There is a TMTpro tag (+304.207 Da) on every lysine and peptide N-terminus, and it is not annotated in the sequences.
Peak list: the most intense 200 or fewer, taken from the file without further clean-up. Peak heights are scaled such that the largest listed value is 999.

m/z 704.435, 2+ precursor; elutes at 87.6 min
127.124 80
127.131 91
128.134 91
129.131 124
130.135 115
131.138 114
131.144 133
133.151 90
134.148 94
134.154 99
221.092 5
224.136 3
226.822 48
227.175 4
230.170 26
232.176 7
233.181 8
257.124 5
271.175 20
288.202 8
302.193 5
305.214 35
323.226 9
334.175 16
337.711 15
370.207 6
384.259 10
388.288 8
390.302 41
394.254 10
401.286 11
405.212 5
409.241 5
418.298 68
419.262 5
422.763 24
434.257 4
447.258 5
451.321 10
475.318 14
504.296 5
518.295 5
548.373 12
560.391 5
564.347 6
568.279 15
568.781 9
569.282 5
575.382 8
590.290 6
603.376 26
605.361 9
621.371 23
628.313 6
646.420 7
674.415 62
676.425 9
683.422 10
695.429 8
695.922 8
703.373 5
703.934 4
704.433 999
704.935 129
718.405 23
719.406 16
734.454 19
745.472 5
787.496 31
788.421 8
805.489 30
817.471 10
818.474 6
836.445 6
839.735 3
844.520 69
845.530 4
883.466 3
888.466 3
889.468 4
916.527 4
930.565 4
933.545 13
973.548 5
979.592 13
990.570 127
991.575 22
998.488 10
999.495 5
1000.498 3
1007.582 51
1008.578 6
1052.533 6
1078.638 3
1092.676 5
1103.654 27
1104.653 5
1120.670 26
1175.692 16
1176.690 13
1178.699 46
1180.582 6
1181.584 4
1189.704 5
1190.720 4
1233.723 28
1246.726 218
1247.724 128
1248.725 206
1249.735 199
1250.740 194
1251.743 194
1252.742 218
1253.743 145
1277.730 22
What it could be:
  IGQAIGYLLR (confident)
PTMs: only the fixed ones
Elemental formula: C59[13C]7H111N15[15N]2O16
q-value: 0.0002
Source protein: Phosphoglucosamine mutase (glmM, Q6MLS4)
Stretches of unproven order: L9-R10
Annotation: 704.433 [p(2+)], 131.144 [tag reporter], 704.935 [p(2+) 13C], 990.570 [y9], 129.131 [tag reporter], 130.135 [tag reporter], 131.138 [tag reporter], 134.154 [tag reporter], 134.148 [tag reporter], 127.131 [tag reporter], 128.134 [tag reporter], 133.151 [tag reporter], 127.124 [tag reporter], 844.520 [b6], 418.298 [b1], 674.415 [b4], 1007.582 [b7], 390.302 [a1], 305.214 [tag ion], 787.496 [b5], 805.489 [y7], 603.376 [b3], 1120.670 [b8], 621.371 [y5], 991.575 [y9 13C], 271.175 [y2-NH3], 734.454 [y6], 334.175 [internal-IGY], 475.318 [b2], 933.545 [y8], 979.592 [a7], 401.286 [y3], 384.259 [y3-NH3], 288.202 [y2], 575.382 [a3], 695.429 [p-H2O(2+)], 646.420 [a4], 564.347 [y4], 370.207 [internal-GQAI], 1008.578 [b7 13C], 405.212 [internal-AIGY], 257.124 [internal-GQA], 973.548 [y9-NH3], 1092.676 [a8], 447.258 [internal-IGYL], 845.530 [b6 13C], 916.527 [y8-NH3]
Probable co-eluting peptide: EGLNVLQYFISTHGAR, 3+, precursor 703.72. Ions: 628.313 [y6], 718.405 [b4], 817.471 [b5], 888.466 [y8]

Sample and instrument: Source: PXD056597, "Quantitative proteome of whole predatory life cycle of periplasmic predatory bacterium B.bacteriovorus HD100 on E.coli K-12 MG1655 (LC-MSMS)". The sample was prepared from Bdellovibrio bacteriovorus HD100. Experimental condition: strain: HD100 and K-12 MG1655; material: cell pellet; genotype: wild type; medium: Ca/HEPES buffer. Enzyme: trypsin. Spectra from Orbitrap Fusion Lumos.